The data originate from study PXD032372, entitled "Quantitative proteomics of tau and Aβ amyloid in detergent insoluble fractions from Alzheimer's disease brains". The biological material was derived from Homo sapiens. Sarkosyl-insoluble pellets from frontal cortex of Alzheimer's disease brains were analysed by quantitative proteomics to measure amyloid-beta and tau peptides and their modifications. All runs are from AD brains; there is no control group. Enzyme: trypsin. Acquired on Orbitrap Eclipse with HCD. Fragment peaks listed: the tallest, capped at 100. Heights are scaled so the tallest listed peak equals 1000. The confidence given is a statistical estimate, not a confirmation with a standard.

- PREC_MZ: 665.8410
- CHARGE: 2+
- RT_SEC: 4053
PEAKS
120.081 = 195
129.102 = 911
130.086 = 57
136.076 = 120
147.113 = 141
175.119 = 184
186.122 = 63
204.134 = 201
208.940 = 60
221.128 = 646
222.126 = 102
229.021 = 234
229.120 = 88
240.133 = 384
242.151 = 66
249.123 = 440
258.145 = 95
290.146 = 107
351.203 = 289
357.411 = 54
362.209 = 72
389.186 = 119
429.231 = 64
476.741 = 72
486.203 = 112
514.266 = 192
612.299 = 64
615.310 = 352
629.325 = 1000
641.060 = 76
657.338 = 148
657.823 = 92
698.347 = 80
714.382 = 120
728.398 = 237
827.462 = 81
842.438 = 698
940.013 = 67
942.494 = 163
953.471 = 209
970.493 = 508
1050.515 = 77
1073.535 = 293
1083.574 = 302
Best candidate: EKMDLVTYFGK
Probability: 0.99
Other possibilities: none close
Chemical formula: C61H95N13O18S
Calculated mass: 1329.6639 Da
Precursor error: +2.7 ppm
Backbone bonds with an ion: 9 of 10
Organism: Homo sapiens
Precursor neutral mass: 1329.667 Da
Order not shown by the fragments: E1-K2
Annotation: 147.11 (y1) | 204.13 (y2) | 351.20 (y3) | 514.27 (y4) | 615.31 (y5) | 714.38 (y6) | 827.46 (y7) | 942.49 (y8) | 1073.54 (y9) | 258.15 (b2) | 389.19 (b3) | 129.10 (y1-H2O) | 130.09 (y1-NH3) | 186.12 (y2-H2O) | 240.13 (b2-H2O) | 486.20 (b4-H2O) | 120.08 (Imm-F) | 136.08 (Imm-Y)